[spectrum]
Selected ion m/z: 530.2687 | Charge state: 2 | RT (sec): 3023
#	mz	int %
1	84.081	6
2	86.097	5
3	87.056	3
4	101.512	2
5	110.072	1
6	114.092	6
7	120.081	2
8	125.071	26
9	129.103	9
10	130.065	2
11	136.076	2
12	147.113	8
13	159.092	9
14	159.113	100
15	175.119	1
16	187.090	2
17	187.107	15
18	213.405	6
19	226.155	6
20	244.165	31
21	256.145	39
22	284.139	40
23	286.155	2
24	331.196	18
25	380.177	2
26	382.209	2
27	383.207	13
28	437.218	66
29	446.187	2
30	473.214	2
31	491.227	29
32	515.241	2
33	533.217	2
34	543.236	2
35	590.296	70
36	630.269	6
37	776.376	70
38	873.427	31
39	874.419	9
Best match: SVPWVC[+57.0215]SPK (confidence 0.99)
Mods: carbamidomethylation on C6
Calculated mass: 1058.5219 Da
Backbone bonds with an ion: 7 of 8
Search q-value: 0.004
Protein: Uncharacterized protein (DPMN_017991, A0A9D4NHY1)
Protein positions: 56-64
Neutral mass: 1058.523 Da
Peptide ends: one end was not made by the enzyme
Assigned peaks: y1 147.113; y2 244.165; y3 331.196; y4 491.227; y5 590.296; y6 776.376; y7 873.427; y7^2+ 437.218; b2 187.107; y1-H2O 129.103; y2-H2O 226.155; y4-H2O 473.214; y6-NH3^2+ 380.177; a2 159.113; internal PW-CO 256.145; internal PW 284.139; internal WV 286.155; internal VPW 383.207; internal WVC[+57.0215] 446.187; internal WVC[+57.0215]S 533.217; internal PWVC[+57.0215] 543.236; internal PWVC[+57.0215]S 630.269; imm(K-NH3) 84.081; imm(W) 159.092

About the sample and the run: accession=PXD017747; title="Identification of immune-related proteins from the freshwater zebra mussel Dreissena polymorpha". Sample species: Dreissena polymorpha. Protein digestion was performed with trypsin. The peptides were measured on Q Exactive HF.